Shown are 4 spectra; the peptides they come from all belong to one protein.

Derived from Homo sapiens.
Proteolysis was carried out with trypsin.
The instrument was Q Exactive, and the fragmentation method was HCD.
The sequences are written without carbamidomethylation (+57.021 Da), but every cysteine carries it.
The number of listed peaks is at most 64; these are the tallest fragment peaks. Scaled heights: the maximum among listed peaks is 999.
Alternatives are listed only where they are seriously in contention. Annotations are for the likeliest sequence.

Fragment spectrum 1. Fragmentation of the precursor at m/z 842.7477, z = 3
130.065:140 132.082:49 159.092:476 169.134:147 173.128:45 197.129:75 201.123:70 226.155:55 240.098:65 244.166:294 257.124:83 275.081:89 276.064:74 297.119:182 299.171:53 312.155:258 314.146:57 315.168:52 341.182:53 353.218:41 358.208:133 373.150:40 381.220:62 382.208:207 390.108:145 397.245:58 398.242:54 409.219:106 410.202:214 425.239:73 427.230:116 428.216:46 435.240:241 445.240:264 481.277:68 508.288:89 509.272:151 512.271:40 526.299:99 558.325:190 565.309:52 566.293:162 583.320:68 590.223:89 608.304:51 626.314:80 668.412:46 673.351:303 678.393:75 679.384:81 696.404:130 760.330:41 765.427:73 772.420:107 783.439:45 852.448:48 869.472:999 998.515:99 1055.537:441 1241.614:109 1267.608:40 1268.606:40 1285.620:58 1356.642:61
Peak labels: y2 +PK = 244.17; y3 +N = 358.21; y4 +S = 445.24; y5 +I = 558.33; y6 +D = 673.35; y7 +V = 772.42; y8 +P = 869.47; y8++ = 435.24; y9 +E = 998.52; y10 +G = 1055.54; y11 +W = 1241.61; y12 +D = 1356.64; b2 +QQ = 257.12; b3 +G = 314.15; b4 +L = 427.23; b5 +V = 526.30; b6 +G = 583.32; b7 +I = 696.40; b8 +S = 783.44; b12 = 1285.62; y2-H2O = 226.16; y3-NH3 = 341.18; y4-NH3 = 428.22; y8-NH3 = 852.45; b2-NH3 = 240.10; b3-NH3 = 297.12; b4-H2O = 409.22; b4-NH3 = 410.20; b5-H2O = 508.29; b5-NH3 = 509.27; b6-H2O = 565.31; b6-NH3 = 566.29; b7-H2O = 678.39; b7-NH3 = 679.38; b8-H2O = 765.43; b12-H2O = 1267.61; a7 = 668.41; int. PV-CO = 169.13; int. IS-CO = 173.13; int. PV = 197.13; int. IS = 201.12; int. NC = 275.08; int. CD = 276.06; int. QGL = 299.17; int. PVD = 312.16; int. SLN = 315.17; int. WGE = 373.15; int. NCD = 390.11; int. QGLV = 398.24; int. PVDI = 425.24; int. PVDIS = 512.27; int. PVDISN = 626.31; immonium W = 159.09; b12-H2O 13C = 1268.61
First choice: QQGLVGISLNCDWGEPVDISNPK
Reliability: confident, 99%

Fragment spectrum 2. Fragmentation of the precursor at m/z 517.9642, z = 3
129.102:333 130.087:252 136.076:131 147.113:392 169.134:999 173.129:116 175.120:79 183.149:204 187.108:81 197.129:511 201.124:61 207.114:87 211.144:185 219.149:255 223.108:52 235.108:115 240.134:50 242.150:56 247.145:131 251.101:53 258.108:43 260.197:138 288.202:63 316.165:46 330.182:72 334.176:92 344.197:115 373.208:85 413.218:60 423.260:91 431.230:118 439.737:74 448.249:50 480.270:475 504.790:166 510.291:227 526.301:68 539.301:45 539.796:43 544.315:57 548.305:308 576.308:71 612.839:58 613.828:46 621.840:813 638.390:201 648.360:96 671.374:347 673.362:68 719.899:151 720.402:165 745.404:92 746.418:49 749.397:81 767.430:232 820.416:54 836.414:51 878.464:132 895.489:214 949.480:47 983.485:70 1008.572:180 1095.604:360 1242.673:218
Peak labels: y1 +K = 147.11; y2 +I = 260.20; y3 +Y = 423.26; y4 +S = 510.29; y5 +K = 638.39; y6 +E = 767.43; y7 +Q = 895.49; y7++ = 448.25; y8 +L = 1008.57; y8++ = 504.79; y9 +S = 1095.60; y9++ = 548.31; y10 +F = 1242.67; y10++ = 621.84; y11++ +V = 671.37; y12++ +P = 719.90; y12+++ = 480.27; b2 +LP = 211.14; b5 +VFS = 544.32; y1-H2O = 129.10; y1-NH3 = 130.09; y7-NH3 = 878.46; y7-NH3++ = 439.74; y9-H2O++ = 539.30; y9-NH3++ = 539.80; y10-H2O++ = 612.84; b5-H2O = 526.30; a2 = 183.15; int. PV-CO = 169.13; int. SL-CO = 173.13; int. PV = 197.13; int. SL = 201.12; int. FS-CO = 207.11; int. VF-CO = 219.15; int. SY-CO = 223.11; int. FS = 235.11; int. LQ = 242.15; int. VF = 247.15; int. SY = 251.10; int. QE = 258.11; int. VFS-H2O = 316.17; int. VFS = 334.18; int. PVF = 344.20; int. PVFS = 431.23; immonium Y = 136.08; y12++ 13C = 720.40
First choice: LPVFSLQEKSYIK
Reliability: confident, 99%

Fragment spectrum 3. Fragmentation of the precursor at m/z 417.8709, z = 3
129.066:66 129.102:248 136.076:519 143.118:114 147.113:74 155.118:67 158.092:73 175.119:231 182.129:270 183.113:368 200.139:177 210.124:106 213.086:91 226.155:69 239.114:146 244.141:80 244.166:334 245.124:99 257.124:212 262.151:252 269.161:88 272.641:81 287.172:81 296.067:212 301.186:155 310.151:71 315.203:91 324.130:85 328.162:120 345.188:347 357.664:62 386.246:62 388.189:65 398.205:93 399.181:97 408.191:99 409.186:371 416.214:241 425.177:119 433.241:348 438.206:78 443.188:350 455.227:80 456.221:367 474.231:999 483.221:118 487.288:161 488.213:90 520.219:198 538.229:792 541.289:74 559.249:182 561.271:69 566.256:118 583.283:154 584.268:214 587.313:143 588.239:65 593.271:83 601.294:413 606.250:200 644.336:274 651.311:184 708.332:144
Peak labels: y1 +R = 175.12; y2 +S = 262.15; y3 +M[Oxidation] = 409.19; y4 +E = 538.23; y5 +L = 651.31; y6 +G = 708.33; y8++ +EQ = 483.22; b3 +KSA = 287.17; b4 +E = 416.21; b5++ +Q = 272.64; b6 +G = 601.29; y1-NH3 = 158.09; y2-H2O = 244.14; y2-NH3 = 245.12; y3-CH4SO = 345.19; y4-CH4SO = 474.23; y4-H2O = 520.22; y5-CH4SO = 587.31; y6-CH4SO = 644.34; b3-H2O = 269.16; b4-H2O = 398.21; b6-H2O = 583.28; b6-NH3 = 584.27
First choice: KSAEQGLEM[Oxidation]SR
Reliability: confident, 98%

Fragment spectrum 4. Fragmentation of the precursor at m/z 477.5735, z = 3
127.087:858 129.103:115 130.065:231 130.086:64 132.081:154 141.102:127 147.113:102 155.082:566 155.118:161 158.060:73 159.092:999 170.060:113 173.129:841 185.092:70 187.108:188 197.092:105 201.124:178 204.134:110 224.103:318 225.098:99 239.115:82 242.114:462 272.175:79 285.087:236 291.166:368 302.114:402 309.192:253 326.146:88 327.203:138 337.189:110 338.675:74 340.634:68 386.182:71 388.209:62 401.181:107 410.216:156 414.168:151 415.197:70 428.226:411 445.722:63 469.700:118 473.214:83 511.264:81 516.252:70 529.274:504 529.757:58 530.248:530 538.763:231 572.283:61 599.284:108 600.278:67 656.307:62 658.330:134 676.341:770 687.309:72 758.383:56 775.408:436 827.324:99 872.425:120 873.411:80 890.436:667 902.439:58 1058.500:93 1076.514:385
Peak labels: y1 +K = 147.11; y2 +G = 204.13; y3 +S = 291.17; y4 +H = 428.23; y5 +T = 529.27; y6 +F = 676.34; y6++ = 338.68; y7 +V = 775.41; y7++ = 388.21; y8 +D = 890.44; y8++ = 445.72; y9 +W = 1076.51; y9++ = 538.76; b2 +GP = 155.08; b3 +S = 242.11; b6 +IWD = 656.31; b8 +VF = 902.44; y1-H2O = 129.10; y1-NH3 = 130.09; y2-NH3 = 187.11; y4-H2O = 410.22; y5-H2O = 511.26; y6-H2O = 658.33; y7-NH3 = 758.38; y8-H2O = 872.43; y8-NH3 = 873.41; y9-H2O = 1058.50; y9-H2O++ = 529.76; y9-NH3++ = 530.25; b3-H2O = 224.10; b4-H2O = 337.19; a2 = 127.09; int. SI-CO = 173.13; int. PS = 185.09; int. SI = 201.12; int. HS = 225.10; int. TH = 239.12; int. WD = 302.11; int. THS = 326.15; int. FTH = 386.18; int. WDV = 401.18; int. IWD = 415.20; int. FTHS = 473.21; int. PSIWD = 599.28; immonium W = 159.09
First choice: GPSIWDVFTHSGK
Reliability: confident, 99%

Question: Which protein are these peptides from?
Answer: Lactase-like protein (LCTL, Q6UWM7).

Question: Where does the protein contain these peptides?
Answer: GPSIWDVFTHSGK (62-74), QQGLVGISLNCDWGEPVDISNPK (252-274), KSAEQGLEMSR (310-320), LPVFSLQEKSYIK (321-333).

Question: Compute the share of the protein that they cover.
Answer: 11% (60 of 567 residues).